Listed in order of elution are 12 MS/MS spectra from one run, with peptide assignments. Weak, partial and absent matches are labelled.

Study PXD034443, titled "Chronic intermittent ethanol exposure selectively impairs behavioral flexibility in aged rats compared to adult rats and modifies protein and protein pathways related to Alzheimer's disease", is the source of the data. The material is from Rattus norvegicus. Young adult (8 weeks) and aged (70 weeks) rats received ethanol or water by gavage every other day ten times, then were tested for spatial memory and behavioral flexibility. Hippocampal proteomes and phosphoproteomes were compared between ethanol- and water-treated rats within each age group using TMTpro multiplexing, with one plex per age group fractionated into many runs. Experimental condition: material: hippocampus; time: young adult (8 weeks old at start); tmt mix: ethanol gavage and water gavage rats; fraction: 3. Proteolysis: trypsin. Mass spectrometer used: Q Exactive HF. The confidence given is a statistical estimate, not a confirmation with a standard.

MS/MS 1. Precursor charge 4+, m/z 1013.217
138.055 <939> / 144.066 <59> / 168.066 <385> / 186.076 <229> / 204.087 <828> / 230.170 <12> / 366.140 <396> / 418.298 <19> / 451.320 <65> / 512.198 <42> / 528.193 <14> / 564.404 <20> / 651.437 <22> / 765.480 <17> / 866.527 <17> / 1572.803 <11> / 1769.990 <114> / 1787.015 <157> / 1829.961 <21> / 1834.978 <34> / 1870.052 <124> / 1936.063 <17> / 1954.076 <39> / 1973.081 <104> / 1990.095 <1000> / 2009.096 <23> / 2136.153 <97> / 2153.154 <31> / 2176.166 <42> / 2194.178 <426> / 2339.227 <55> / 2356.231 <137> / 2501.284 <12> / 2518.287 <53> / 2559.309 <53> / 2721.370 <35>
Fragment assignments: y(1) +K[TMTpro] at 451.320, y(2) +L at 564.404, y(3) +S at 651.437, y(4) +N at 765.480, y(5) +T at 866.527, b(1) +[TMTpro]-L at 418.298, HexNAc fragment at 138.055, HexNAc fragment at 144.066, HexNAc-2H2O at 168.066, HexNAc-H2O at 186.076, HexNAc at 204.087, HexHexNAc at 366.140, HexHexNAcFuc at 512.198, Hex2HexNAc at 528.193, Y0 at 1787.015, Y1 at 1990.095, Y1+Fuc at 2136.153, Y2+Fuc at 2339.227
Likeliest peptide: [TMTpro]-LNSSSQTNSLK[TMTpro] carrying about 2263 Da of N-glycan of unsettled composition (0.90)
Measured neutral mass: 4048.839 Da

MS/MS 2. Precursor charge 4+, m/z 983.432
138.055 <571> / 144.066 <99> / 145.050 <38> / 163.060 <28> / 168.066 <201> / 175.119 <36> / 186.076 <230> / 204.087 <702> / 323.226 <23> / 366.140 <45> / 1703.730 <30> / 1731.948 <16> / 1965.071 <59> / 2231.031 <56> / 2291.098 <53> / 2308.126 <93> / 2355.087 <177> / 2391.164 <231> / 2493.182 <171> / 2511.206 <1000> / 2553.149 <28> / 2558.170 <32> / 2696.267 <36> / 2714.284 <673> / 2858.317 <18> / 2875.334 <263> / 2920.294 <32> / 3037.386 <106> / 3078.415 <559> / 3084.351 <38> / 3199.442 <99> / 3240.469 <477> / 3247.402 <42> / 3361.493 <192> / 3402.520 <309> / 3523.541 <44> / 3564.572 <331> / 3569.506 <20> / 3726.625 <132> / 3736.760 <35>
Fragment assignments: no assignments
Likeliest peptide: unknown
Measured neutral mass: 3929.699 Da

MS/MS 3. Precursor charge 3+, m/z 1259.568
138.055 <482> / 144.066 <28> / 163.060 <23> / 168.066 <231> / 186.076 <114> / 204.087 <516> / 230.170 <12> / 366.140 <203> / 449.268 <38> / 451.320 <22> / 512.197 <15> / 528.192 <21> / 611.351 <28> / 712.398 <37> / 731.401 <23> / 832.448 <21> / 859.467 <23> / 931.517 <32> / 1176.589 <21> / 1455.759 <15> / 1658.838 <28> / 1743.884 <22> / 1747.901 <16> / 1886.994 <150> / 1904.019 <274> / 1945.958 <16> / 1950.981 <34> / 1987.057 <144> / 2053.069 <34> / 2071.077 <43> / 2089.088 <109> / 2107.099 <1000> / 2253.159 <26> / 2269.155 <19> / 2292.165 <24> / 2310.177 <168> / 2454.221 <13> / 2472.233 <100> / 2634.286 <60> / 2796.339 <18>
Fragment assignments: y(1) +K[TMTpro] at 451.320, y(2) +C[Carbamidomethyl] at 611.351, y(3) +T at 712.398, y(4) +F at 859.467, y(10) at 1455.759, b(2) +[TMTpro]-GS at 449.268, b(5) +PGQ at 731.401, b(6) +T at 832.448, b(7) +V at 931.517, HexNAc fragment at 138.055, HexNAc fragment at 144.066, HexNAc-2H2O at 168.066, HexNAc-H2O at 186.076, HexNAc at 204.087, HexHexNAc at 366.140, Hex2HexNAc at 528.192, Y0 at 1904.019, Y1 at 2107.099, Y2 at 2310.177, Y3 at 2472.233, Y4 at 2634.286, Y5 at 2796.339
Likeliest peptide: [TMTpro]-GSPGQTVNFTC[Carbamidomethyl]K[TMTpro] with an N-glycan of about 1873 Da, composition not settled (0.90)
Measured neutral mass: 3775.682 Da

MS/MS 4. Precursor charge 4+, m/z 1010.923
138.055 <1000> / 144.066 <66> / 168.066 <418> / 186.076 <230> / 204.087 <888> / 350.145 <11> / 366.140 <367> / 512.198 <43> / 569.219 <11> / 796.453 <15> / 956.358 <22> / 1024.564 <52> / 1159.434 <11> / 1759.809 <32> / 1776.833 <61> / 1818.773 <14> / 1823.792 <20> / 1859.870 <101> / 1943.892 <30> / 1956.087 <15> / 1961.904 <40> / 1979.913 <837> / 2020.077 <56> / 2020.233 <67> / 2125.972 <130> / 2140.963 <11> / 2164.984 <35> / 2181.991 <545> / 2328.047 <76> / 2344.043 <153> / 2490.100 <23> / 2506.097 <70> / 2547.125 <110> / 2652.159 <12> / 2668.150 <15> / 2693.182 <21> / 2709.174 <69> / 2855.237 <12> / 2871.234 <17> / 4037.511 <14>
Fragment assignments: no assignments
Likeliest peptide: unidentified
Measured neutral mass: 4039.663 Da

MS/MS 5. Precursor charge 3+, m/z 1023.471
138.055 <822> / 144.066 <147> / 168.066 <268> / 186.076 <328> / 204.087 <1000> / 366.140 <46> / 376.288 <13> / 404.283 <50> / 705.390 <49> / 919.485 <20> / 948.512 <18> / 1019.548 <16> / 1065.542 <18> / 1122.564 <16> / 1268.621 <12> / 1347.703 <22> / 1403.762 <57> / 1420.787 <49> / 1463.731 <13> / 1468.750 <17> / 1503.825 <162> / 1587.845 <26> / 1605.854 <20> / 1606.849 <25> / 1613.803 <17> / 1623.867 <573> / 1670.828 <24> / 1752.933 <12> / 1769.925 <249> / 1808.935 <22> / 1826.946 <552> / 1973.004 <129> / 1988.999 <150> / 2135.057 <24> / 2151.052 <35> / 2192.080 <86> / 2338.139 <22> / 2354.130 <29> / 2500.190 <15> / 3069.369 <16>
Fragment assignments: b(1) +[TMTpro]-V at 404.283, b(3) +WD at 705.390, b(6) +TAA at 948.512, b(7) +A at 1019.548, a(1) at 376.288, HexNAc fragment at 138.055, HexNAc fragment at 144.066, HexNAc-2H2O at 168.066, HexNAc-H2O at 186.076, HexNAc at 204.087, HexHexNAc at 366.140, Y0 at 1420.787, Y1 at 1623.867, Y1+Fuc at 1769.925, Y2 at 1826.946, Y2+Fuc at 1973.004, Y3 at 1988.999, Y4 at 2151.052
Likeliest peptide: [TMTpro]-VWDTAAALN[Glycan:HexNAc5Hex3Fuc1]R (0.90)
Modifications: a TMTpro tag on the N-terminus and an N-glycan of composition HexNAc5Hex3Fuc1 on N9; Measured neutral mass: 3067.391 Da

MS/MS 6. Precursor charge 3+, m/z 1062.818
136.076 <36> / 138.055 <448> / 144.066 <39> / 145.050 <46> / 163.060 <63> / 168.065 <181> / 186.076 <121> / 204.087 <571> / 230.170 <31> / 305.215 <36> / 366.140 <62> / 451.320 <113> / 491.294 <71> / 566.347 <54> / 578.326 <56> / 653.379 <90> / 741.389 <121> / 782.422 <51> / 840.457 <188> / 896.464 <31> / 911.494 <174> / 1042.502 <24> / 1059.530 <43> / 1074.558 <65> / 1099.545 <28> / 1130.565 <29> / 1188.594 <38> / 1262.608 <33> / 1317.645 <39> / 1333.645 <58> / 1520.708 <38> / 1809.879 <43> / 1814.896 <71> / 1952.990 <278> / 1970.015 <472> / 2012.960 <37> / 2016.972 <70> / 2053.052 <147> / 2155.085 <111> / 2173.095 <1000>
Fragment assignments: y(1) +K[TMTpro] at 451.320, y(2) +D at 566.347, y(3) +S at 653.379, y(4) +E at 782.422, y(5) +N at 896.464, y(6) +Y at 1059.530, y(7) +A at 1130.565, b(1) +[TMTpro]-W at 491.294, b(2) +S at 578.326, b(3) +Y at 741.389, b(4) +V at 840.457, b(5) +A at 911.494, b(6) +Y at 1074.558, b(7) +N at 1188.594, b(8) +E at 1317.645, y(6)-17 at 1042.502, HexNAc fragment at 138.055, HexNAc fragment at 144.066, HexNAc-2H2O at 168.065, HexNAc-H2O at 186.076, HexNAc at 204.087, HexHexNAc at 366.140, Y0 at 1970.015, Y1 at 2173.095, immonium Y at 136.076, whole tag at 305.215
Likeliest peptide: [TMTpro]-WSYVAYN[Glycan:HexNAc2Hex5]ESDK[TMTpro] (0.90)
Modifications: a TMTpro tag on the N-terminus, an N-glycan of composition HexNAc2Hex5 on N7 and a TMTpro tag on K11; Measured neutral mass: 3185.432 Da

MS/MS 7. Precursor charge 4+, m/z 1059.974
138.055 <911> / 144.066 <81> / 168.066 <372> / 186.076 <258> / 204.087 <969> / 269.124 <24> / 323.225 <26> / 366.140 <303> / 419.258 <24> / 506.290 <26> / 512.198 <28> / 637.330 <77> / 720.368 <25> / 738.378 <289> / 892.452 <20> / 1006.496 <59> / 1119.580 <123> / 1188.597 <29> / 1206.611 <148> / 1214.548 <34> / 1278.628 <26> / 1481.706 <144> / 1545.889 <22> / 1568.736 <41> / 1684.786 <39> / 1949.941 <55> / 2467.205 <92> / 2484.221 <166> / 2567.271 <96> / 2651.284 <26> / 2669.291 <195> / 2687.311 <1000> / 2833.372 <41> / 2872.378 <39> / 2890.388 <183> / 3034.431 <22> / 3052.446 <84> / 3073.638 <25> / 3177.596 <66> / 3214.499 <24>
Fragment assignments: y(11) at 1278.628, b(1) +[TMTpro]-N at 419.258, b(2) +S at 506.290, b(3) +M at 637.330, b(4) +T at 738.378, b(6) +PG at 892.452, b(7) +N at 1006.496, b(8) +L at 1119.580, b(9) +S at 1206.611, b(4)-18 at 720.368, b(9)-18 at 1188.597, HexNAc fragment at 138.055, HexNAc fragment at 144.066, HexNAc-2H2O at 168.066, HexNAc-H2O at 186.076, HexNAc at 204.087, HexHexNAc at 366.140, HexHexNAcFuc at 512.198, Y0 at 2484.221, Y1 at 2687.311, Y1+Fuc at 2833.372, Y2 at 2890.388, Y3 at 3052.446, Y4 at 3214.499, internal-PGN at 269.124
Likeliest peptide: [TMTpro]-NSMTPGNLSPGIYLC[Carbamidomethyl]NATNR carrying about 1753 Da of N-glycan of unsettled composition (0.90)
Measured neutral mass: 4235.867 Da

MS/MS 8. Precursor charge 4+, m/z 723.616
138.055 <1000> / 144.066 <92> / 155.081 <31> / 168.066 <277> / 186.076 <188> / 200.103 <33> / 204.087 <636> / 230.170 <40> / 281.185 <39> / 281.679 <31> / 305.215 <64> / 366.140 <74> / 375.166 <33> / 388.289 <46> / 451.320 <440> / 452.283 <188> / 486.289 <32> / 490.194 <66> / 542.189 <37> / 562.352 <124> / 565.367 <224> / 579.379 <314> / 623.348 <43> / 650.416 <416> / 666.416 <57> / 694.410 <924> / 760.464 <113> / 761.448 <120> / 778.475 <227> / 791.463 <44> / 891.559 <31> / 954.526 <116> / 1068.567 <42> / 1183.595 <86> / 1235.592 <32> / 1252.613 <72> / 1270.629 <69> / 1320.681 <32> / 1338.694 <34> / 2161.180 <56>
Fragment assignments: no assignments
Likeliest peptide: not identified
Measured neutral mass: 2890.435 Da

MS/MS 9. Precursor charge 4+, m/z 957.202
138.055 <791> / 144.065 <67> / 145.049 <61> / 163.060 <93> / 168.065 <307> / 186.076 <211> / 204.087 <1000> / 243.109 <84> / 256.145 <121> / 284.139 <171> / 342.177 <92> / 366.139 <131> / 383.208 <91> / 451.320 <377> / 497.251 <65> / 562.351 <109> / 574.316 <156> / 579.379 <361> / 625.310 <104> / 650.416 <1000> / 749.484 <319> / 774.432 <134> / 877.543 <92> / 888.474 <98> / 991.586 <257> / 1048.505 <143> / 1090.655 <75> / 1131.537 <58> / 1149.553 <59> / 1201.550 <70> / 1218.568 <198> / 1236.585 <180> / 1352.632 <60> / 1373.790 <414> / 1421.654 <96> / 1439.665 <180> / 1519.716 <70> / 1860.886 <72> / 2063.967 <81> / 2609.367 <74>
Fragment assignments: no assignments
Likeliest peptide: unassigned
Measured neutral mass: 3824.779 Da

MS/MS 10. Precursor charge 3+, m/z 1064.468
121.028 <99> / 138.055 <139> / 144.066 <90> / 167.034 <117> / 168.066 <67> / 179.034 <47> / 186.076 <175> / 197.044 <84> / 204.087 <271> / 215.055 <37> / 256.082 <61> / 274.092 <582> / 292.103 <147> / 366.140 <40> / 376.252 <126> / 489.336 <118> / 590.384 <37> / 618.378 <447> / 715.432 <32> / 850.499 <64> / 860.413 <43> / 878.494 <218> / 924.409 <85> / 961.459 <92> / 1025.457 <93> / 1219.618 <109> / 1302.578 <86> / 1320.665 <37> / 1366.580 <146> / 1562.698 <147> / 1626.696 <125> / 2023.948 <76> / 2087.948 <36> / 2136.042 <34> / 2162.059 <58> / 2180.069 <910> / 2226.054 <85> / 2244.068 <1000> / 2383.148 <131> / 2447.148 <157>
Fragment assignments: y(8) at 924.409, y(9) +T at 1025.457, y(12) +PED at 1366.580, y(14) +PY at 1626.696, b(1) +[TMTpro]-A at 376.252, b(2) +L at 489.336, b(3) +E at 618.378, b(4) +P at 715.432, b(5) +Y at 878.494, b(8) +PED at 1219.618, b(9) +T at 1320.665, y(8)-64 at 860.413, y(9)-64 at 961.459, y(12)-64 at 1302.578, y(14)-64 at 1562.698, a(3) at 590.384, a(5) at 850.499, HexNAc fragment at 138.055, HexNAc fragment at 144.066, HexNAc-2H2O at 168.066, HexNAc-H2O at 186.076, HexNAc at 204.087, NeuAc-H2O at 274.092, NeuAc at 292.103, HexHexNAc at 366.140, Y0 at 2244.068, Y1 at 2447.148
Likeliest peptide: [TMTpro]-ALEPYPEDTPTEM[Oxidation]TSSR + O-linked sugar of composition HexNAc1Hex1NeuAc2 (+947.323 Da) (site open) (0.90)
Measured neutral mass: 3190.382 Da

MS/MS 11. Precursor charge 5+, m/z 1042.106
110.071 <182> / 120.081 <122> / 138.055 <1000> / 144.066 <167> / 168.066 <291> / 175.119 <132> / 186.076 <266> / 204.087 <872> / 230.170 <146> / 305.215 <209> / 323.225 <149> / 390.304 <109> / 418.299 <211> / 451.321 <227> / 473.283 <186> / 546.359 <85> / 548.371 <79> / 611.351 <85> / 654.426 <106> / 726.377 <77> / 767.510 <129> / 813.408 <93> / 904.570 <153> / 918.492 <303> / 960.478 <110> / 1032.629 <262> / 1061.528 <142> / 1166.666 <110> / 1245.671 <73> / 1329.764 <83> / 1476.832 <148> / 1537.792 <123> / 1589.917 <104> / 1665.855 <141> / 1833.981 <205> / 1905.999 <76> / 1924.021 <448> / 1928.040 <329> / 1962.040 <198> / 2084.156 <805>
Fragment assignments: no assignments
Likeliest peptide: unassigned
Measured neutral mass: 5205.494 Da

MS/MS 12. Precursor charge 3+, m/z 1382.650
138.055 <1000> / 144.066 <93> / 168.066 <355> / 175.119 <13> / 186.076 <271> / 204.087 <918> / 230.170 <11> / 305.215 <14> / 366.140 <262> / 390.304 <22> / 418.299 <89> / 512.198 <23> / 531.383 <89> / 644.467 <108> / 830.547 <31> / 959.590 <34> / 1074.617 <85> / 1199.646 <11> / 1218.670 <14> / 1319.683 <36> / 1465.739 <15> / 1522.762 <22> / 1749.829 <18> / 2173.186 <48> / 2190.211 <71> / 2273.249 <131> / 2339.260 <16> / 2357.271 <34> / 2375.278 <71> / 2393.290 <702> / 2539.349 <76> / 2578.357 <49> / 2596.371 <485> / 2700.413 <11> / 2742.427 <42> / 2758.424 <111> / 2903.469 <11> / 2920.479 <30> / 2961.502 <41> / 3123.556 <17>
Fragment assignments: y(1) +R at 175.119, b(1) +[TMTpro]-I at 418.299, b(2) +L at 531.383, b(3) +I at 644.467, b(4) +W at 830.547, b(5) +E at 959.590, b(6) +D at 1074.617, b(8) +GS at 1218.670, a(1) at 390.304, HexNAc fragment at 138.055, HexNAc fragment at 144.066, HexNAc-2H2O at 168.066, HexNAc-H2O at 186.076, HexNAc at 204.087, HexHexNAc at 366.140, HexHexNAcFuc at 512.198, Y0 at 2190.211, Y1 at 2393.290, Y1+Fuc at 2539.349, Y2 at 2596.371, Y2+Fuc at 2742.427, Y3 at 2758.424, Y4 at 2920.479, whole tag at 305.215
Likeliest peptide: [TMTpro]-ILIWEDGSLEINNITR plus an N-glycan near 1956 Da; its composition is open (0.90)
Measured neutral mass: 4144.928 Da